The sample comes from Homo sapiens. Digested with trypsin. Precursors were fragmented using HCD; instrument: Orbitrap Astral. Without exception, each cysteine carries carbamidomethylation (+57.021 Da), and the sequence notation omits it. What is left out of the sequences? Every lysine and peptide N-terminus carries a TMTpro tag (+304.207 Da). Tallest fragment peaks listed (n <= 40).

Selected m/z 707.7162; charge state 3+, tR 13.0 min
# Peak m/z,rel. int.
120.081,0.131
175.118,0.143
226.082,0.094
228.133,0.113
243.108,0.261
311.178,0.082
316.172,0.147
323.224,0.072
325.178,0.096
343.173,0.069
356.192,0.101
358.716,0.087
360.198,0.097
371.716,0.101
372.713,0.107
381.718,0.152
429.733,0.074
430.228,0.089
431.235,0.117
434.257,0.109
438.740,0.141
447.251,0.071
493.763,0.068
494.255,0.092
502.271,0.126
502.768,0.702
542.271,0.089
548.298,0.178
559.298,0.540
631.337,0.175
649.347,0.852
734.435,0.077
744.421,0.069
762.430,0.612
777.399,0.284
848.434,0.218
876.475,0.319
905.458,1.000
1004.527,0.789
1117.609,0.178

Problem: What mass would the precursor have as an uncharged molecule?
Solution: 2120.127 Da, from (m/z − 1.00728) × 3.

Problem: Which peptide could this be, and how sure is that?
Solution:
#1 ENTLNQLVGAAFGAAGQR [near certain]

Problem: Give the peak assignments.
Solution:
120.08  immonium F
175.12  y1
228.13  int(LN)
243.11  int(NQ)
343.17  y3-NH3
356.19  int(LNQ)
360.20  y3
431.24  y4
434.26  b1
494.26  y11-NH3^2
502.27  y5
502.77  y11^2
542.27  y6-NH3
548.30  b2
559.30  y6
631.34  b3-H2O
649.35  b3
734.44  a4
744.42  b4-H2O
762.43  b4
777.40  y8
848.43  y9
876.48  b5
905.46  y10
1004.53  b6
1117.61  b7

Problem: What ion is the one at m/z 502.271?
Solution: You are looking at y5 at m/z 502.271, which corresponds to the last 5 residues (AAGQR), charge 1+.